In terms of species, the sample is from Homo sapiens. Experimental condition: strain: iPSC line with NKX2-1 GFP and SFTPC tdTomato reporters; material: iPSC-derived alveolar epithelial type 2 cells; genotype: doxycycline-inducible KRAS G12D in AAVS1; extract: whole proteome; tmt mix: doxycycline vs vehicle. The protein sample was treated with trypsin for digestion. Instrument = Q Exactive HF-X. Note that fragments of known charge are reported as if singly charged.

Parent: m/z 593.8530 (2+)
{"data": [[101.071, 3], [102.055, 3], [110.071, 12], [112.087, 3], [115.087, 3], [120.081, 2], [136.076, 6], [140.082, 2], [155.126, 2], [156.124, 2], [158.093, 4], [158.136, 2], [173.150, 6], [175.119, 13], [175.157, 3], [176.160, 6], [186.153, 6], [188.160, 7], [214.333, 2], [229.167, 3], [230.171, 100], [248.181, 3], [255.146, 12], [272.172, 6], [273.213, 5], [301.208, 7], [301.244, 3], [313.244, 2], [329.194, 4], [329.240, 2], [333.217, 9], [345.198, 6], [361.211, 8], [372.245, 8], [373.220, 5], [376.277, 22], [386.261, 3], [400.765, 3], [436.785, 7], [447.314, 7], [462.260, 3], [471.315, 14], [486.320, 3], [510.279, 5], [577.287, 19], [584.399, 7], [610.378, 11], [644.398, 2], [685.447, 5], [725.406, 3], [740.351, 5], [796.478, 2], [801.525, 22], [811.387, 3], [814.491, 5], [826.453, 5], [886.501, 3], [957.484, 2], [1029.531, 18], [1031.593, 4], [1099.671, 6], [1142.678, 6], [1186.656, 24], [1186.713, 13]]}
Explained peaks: immonium E 102.06 | immonium R-NH3 112.09 | y1-NH3 158.09 | y1 175.12 | whole tag 230.17 | y2-NH3 255.15 | y2 272.17 | a1 273.21 | b1 301.21 | b2 372.25 | y3 373.22 | b3 471.32 | b4 584.40 | b5 685.45 | b6-H2O 796.48 | b6 814.49 | y8 886.50
Candidate: (tmt)-AAVLTETPR
Match probability: 99%
PTMs: a TMT 6/10/11-plex tag on the N-terminus | Error: -0.5 ppm | Cleavages seen: 8 of 8 | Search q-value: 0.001 | Species: Homo sapiens | Precursor neutral mass: 1185.691 Da | Residues the ladder does not order: none